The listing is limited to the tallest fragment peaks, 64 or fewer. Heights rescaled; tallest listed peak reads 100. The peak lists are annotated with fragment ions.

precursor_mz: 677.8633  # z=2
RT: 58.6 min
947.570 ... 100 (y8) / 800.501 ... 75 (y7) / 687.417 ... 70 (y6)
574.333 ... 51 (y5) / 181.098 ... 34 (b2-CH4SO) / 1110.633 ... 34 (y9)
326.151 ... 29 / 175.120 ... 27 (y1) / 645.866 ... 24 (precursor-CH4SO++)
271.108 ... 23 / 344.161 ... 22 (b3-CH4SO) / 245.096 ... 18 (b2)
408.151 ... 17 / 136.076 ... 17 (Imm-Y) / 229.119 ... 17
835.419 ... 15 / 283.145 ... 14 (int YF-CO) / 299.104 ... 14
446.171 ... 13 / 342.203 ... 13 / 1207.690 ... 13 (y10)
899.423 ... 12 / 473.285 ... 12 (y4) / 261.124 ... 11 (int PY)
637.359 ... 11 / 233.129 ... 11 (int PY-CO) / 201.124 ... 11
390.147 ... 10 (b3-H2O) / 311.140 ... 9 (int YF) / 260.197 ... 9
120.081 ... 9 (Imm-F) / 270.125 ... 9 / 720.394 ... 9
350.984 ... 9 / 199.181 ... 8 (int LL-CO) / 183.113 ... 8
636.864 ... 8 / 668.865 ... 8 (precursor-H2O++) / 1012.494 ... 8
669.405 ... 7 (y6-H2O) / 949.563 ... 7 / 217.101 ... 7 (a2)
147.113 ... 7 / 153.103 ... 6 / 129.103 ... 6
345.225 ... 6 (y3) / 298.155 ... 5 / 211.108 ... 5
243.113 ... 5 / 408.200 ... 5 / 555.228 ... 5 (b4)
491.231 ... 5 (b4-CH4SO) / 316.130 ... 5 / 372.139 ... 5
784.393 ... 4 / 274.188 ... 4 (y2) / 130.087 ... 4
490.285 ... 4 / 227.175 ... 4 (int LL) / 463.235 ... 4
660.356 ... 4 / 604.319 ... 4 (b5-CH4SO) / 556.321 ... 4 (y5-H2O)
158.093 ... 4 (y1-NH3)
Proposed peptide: M[+15.9949]PYFLLTQAVR 99%
Modifications: oxidation on M1
Mass error: +0.4 ppm
Matched intensity: 67%
Organism: Homo sapiens
Neutral mass: 1353.712 Da
Order taken from the database: none
Looks chimeric with: LDILDM[+15.9949]FTEIK, charge 2, m/z 677.35; its peaks: y1 147.11, b2 229.12, y2 260.20, b3 342.20, y4 490.29, y5 637.36, y6 784.39, y7 899.42

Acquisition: This one is from Homo sapiens. How were the ions fragmented? By HCD.